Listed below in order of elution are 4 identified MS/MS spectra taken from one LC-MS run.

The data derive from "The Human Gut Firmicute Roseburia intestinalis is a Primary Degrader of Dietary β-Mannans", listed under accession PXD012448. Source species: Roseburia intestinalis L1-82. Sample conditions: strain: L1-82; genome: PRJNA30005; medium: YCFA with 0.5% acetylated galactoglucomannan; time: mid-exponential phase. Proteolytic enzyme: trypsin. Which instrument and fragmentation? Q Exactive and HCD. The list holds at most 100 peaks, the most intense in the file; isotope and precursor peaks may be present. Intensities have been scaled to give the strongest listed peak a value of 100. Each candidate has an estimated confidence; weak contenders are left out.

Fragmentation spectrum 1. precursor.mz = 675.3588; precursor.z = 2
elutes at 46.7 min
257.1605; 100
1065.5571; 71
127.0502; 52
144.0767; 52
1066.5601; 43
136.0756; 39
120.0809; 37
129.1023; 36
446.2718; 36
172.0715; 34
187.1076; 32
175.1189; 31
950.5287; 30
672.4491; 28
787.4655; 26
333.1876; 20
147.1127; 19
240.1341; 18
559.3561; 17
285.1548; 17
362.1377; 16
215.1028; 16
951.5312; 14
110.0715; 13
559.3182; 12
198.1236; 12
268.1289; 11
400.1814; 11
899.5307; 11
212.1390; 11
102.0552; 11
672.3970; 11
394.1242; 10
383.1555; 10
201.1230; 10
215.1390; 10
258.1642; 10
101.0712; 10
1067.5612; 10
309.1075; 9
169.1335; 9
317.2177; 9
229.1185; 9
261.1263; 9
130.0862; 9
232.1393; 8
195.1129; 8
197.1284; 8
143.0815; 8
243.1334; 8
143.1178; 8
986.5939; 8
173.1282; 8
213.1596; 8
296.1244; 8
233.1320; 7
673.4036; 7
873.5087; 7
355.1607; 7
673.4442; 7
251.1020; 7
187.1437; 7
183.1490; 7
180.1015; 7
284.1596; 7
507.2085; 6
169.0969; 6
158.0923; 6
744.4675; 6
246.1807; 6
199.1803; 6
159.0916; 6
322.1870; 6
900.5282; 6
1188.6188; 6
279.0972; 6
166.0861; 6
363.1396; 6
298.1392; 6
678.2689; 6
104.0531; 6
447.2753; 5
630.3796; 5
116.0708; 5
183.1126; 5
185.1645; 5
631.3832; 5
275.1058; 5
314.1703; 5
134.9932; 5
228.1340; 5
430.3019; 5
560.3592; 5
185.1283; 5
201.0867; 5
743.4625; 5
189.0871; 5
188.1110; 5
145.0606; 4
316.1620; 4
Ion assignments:
136.0756: Imm-Y
144.0767: a1
158.0923: y1-NH3
172.0715: b1
175.1189: y1
187.1437: internal IT-CO
197.1284: internal IT-H2O
201.1230: internal LD-CO
215.1390: internal IT
229.1185: internal LD
232.1393: y2
251.1020: internal DY-CO
257.1605: a2
258.1642: a2 isotope
268.1289: b2-NH3
279.0972: internal DY
285.1548: b2
316.1620: y3-NH3
333.1876: y3
383.1555: b3-NH3
394.1242: internal DYD
400.1814: b3
446.2718: y4
447.2753: y4 isotope
507.2085: internal LDYD
559.3561: y5
560.3592: y5 isotope
678.2689: b5
787.4655: y7
950.5287: y8
951.5312: y8 isotope
1065.5571: y9
1066.5601: y9 isotope
1067.5612: y9 2nd isotope
First choice: [Carbamidomethyl]-NLDYDLIITGR
Probability correct: 0.85
Alternatives: something else (0.15)
PTMs: carbamidomethylation on the N-terminus
Chemical formula: C59H96N16O20
Protein match: Electron transfer flavoprotein small subunit (carD, C7G574)
Location: 107-117

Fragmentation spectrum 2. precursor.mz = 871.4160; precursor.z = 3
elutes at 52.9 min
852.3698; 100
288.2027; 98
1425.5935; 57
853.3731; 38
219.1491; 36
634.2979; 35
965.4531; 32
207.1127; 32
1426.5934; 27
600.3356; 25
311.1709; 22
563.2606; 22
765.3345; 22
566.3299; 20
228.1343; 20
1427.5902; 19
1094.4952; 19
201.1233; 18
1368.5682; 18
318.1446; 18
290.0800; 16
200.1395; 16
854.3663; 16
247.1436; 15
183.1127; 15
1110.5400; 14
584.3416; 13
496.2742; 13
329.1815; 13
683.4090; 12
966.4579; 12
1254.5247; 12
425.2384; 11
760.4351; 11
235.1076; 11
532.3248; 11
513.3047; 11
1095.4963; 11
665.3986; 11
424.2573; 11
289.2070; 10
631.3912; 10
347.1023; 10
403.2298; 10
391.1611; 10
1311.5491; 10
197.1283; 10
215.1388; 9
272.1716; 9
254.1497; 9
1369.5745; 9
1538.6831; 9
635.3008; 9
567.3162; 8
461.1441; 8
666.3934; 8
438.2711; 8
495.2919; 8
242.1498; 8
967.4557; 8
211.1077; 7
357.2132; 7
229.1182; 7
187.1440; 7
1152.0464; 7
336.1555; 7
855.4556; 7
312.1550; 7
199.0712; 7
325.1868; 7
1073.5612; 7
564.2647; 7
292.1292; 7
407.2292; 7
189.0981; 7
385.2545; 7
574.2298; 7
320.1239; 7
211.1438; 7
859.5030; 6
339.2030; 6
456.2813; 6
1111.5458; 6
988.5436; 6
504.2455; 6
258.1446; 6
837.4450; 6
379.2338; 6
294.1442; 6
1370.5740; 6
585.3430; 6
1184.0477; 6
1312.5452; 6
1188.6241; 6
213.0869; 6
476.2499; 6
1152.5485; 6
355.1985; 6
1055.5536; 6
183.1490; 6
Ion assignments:
183.1127: internal VT-H2O
187.1440: internal TI-CO
197.1283: internal TI-H2O
200.1395: a2
201.1233: internal VT
211.1077: b2-NH3
215.1388: internal TI
228.1343: b2
229.1182: internal DI
242.1498: internal AAV
288.2027: y2
289.2070: y2 isotope
290.0800: internal C[Carbamidomethyl]E
311.1709: b3-H2O
312.1550: b3-NH3
320.1239: internal N[Deamidated]GF
329.1815: b3
347.1023: internal GC[Carbamidomethyl]E
357.2132: internal TIAA
391.1611: internal N[Deamidated]GFA
403.2298: y3
424.2573: b4-H2O
425.2384: b4-NH3
495.2919: b5-H2O
496.2742: b5-NH3
513.3047: b5
563.2606: y4
564.2647: y4 isotope
566.3299: b6-H2O
567.3162: b6-NH3
584.3416: b6
585.3430: b6 isotope
634.2979: y5
635.3008: y5 isotope
665.3986: b7-H2O
683.4090: b7
765.3345: y6
837.4450: b9-H2O
852.3698: y7
853.3731: y7 isotope
855.4556: b9
965.4531: y8
966.4579: y8 isotope
967.4557: y8 2nd isotope
1055.5536: b11-H2O
1073.5612: b11
1094.4952: y9
1095.4963: y9 isotope
1184.0477: y23-NH3^2
1254.5247: y10
1311.5491: y11
1312.5452: y11 isotope
1368.5682: y12
1369.5745: y12 isotope
1370.5740: y12 2nd isotope
1425.5935: y13
1426.5934: y13 isotope
1427.5902: y13 2nd isotope
1538.6831: y14
First choice: QVTIAAVN[Deamidated]GFALGGGC[Carbamidomethyl]EISMAC[Carbamidomethyl]DIR as its M+1 isotope
Probability correct: 0.90
Alternatives: none
PTMs: deamidation on N8, carbamidomethylation on C16 and carbamidomethylation on C22
Chemical formula: C109H179N31O37S3
Protein match: short-chain-enoyl-CoA hydratase (crt, C7G753)
Location: 105-129

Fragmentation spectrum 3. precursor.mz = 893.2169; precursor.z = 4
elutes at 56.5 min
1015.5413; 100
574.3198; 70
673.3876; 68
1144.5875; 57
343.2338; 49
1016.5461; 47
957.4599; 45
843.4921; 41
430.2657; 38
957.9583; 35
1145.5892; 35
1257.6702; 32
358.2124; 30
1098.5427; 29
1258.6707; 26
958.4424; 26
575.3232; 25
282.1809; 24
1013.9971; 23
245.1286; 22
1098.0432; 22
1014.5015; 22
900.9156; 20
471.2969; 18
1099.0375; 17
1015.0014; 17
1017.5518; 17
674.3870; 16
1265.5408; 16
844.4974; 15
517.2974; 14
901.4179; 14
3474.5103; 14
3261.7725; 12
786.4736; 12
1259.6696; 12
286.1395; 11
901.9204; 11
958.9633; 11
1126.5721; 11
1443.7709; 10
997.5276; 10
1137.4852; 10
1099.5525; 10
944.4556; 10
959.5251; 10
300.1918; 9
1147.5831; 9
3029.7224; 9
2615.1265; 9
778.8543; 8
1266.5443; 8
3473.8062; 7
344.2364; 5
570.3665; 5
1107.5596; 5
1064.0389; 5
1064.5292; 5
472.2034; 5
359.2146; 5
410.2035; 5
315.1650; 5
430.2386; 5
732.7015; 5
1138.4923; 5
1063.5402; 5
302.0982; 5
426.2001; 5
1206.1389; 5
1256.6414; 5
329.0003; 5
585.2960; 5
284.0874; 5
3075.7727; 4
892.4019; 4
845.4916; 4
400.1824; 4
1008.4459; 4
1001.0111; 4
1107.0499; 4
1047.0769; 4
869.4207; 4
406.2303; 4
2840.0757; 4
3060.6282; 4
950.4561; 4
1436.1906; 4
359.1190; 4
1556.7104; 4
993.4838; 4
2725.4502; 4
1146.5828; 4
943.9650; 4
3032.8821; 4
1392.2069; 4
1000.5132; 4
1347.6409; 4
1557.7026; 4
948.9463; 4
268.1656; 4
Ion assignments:
245.1286: internal PF
282.1809: internal LVS-H2O
284.0874: internal EGD-H2O
286.1395: b3
300.1918: internal LVS
302.0982: internal EGD
343.2338: y3
344.2364: y3 isotope
358.2124: internal PFL
359.1190: internal EGDG
359.2146: internal PFL isotope
400.1824: b4
430.2657: y4
471.2969: internal PFLL
517.2974: y5
570.3665: internal PFLLV
574.3198: y6
575.3232: y6 isotope
585.2960: b6
673.3876: y7
674.3870: y7 isotope
778.8543: b13^2
786.4736: y8
843.4921: y9
844.4974: y9 isotope
900.9156: b15^2
901.4179: b15^2 isotope
901.9204: b15^2 2nd isotope
948.9463: b16-NH3^2
957.4599: b16^2
957.9583: b16^2 isotope
997.5276: y11-H2O
1008.4459: b9
1013.9971: b17^2
1014.5015: b17^2 isotope
1015.0014: b17^2 2nd isotope
1015.5413: y11
1016.5461: y11 isotope
1017.5518: y11 2nd isotope
1063.5402: b18^2
1064.0389: b18^2 isotope
1098.0432: b19-H2O^2
1098.5427: b19-H2O^2 isotope
1099.0375: b19-H2O^2 2nd isotope
1107.0499: b19^2
1107.5596: b19^2 isotope
1126.5721: y12-H2O
1137.4852: b10
1138.4923: b10 isotope
1144.5875: y12
1145.5892: y12 isotope
1146.5828: y12 2nd isotope
1147.5831: b20-H2O^2
1257.6702: y13
1258.6707: y13 isotope
1259.6696: y13 2nd isotope
1265.5408: b11
1266.5443: b11 isotope
1443.7709: y15
1556.7104: b13
1557.7026: b13 isotope
First choice: ADVNGKM[Oxidation]EFEQKYPFLLVSVLEGDGIVGSSPVK as its M+1 isotope
Probability correct: 0.99
Alternatives: none
PTMs: oxidation on M7
Chemical formula: C161H254N38O51S

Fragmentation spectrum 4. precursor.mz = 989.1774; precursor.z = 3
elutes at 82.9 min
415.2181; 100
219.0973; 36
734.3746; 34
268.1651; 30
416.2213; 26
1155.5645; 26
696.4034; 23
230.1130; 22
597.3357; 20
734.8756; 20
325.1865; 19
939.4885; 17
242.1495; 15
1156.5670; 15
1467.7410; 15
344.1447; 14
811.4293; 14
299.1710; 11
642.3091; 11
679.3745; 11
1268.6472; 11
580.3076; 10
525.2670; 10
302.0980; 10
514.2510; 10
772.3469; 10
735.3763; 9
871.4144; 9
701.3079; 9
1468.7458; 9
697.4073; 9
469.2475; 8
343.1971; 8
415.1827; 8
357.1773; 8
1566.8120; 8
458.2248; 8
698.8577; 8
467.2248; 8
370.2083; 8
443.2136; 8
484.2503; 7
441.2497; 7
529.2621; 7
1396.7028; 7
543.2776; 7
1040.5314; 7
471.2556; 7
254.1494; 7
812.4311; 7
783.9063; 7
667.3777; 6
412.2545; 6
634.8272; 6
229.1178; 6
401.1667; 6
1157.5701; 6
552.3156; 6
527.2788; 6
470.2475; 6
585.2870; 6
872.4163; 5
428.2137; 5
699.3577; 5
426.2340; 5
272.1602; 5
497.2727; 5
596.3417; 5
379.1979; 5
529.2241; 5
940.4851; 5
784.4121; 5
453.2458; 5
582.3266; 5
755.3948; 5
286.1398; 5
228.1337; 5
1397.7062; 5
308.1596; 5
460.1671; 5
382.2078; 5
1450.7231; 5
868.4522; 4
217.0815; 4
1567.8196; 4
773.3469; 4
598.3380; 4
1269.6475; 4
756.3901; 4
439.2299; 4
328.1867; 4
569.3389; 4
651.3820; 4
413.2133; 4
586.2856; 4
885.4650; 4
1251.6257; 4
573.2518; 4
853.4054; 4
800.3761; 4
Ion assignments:
217.0815: internal TD
219.0973: y2
228.1337: internal NL
229.1178: internal DL
230.1130: internal TQ
242.1495: b3
254.1494: internal GIT-H2O
268.1651: internal PVA
272.1602: internal GIT
286.1398: internal DAV
299.1710: internal LGQ
302.0980: internal DDA
325.1865: internal QPV
328.1867: internal LVD
343.1971: internal ITQ
344.1447: internal LDD
357.1773: internal DLQ
370.2083: b4
401.1667: internal DDAV
412.2545: internal LQAV
413.2133: internal LGQN
415.1827: internal LDDA
415.2181: y4
416.2213: y4 isotope
426.2340: internal TQPV
428.2137: internal DLQA
443.2136: internal VLDD
458.2248: internal TDLQ
467.2248: b5-NH3
484.2503: b5
525.2670: y5-H2O
543.2776: y5
569.3389: a6
580.3076: b6-NH3
597.3357: b6
598.3380: b6 isotope
679.3745: b7-NH3
696.4034: b7
697.4073: b7 isotope
811.4293: b8
812.4311: b8 isotope
868.4522: b9
885.4650: y9
939.4885: b10
940.4851: b10 isotope
1040.5314: b11
1155.5645: b12
1156.5670: b12 isotope
1157.5701: b12 2nd isotope
1251.6257: b13-NH3
1268.6472: b13
1269.6475: b13 isotope
1396.7028: b14
1397.7062: b14 isotope
1450.7231: b15-NH3
1467.7410: b15
1468.7458: b15 isotope
1566.8120: b16
1567.8196: b16 isotope
First choice: ALGQNLVDGATDLQAVLDDAVAGITQPVAE as its M+1 isotope
Probability correct: 0.99
Alternatives: none
PTMs: none
Chemical formula: C127H210N34O47
Protein match: ABC transporter, solute-binding protein (cycB_1, C7GE38)
Location: 419-448